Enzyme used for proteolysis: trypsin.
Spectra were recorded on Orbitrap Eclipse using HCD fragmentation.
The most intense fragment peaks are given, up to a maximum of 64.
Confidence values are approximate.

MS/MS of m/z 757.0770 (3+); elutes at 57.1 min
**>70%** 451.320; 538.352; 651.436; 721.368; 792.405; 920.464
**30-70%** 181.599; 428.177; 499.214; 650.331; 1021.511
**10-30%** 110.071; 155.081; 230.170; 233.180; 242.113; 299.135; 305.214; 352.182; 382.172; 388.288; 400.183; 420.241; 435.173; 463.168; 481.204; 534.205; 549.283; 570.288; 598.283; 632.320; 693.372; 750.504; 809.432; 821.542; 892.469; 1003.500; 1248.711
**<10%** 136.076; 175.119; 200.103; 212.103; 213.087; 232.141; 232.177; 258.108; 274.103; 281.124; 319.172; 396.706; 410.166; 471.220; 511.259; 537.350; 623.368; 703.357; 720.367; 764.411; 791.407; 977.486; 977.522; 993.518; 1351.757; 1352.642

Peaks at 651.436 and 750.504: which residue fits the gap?
For a gap of 99.068, the match is valine (V), with residue mass 99.068.

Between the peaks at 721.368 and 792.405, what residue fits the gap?
Gap of 71.037 observed, consistent with residue mass 71.037 for alanine (A).

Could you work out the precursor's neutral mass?
2268.209 Da. Working: subtract the proton mass 1.00728 from the m/z, then multiply by 3.

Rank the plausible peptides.
(+304.21)-DETAAQTPGSGEAVLSK(+304.21)
Posterior probability: 99%

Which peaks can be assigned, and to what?
538.352,y2
721.368,b4
451.320,y1
792.405,b5
651.436,y3
920.464,b6
1021.511,b7
650.331,b3
428.177,internal-PGSGE
499.214,internal-PGSGEA
750.504,y4
1003.500,b7-H2O
305.214,whole tag
420.241,b1
549.283,b2
242.113,internal-PGS
632.320,b3-H2O
821.542,y5
892.469,a6
299.135,internal-PGSG
693.372,a4
155.081,internal-PG
1248.711,y10
258.108,internal-GEA
764.411,a5
703.357,b4-H2O
993.518,a7
200.103,internal-AQ
274.103,internal-SGE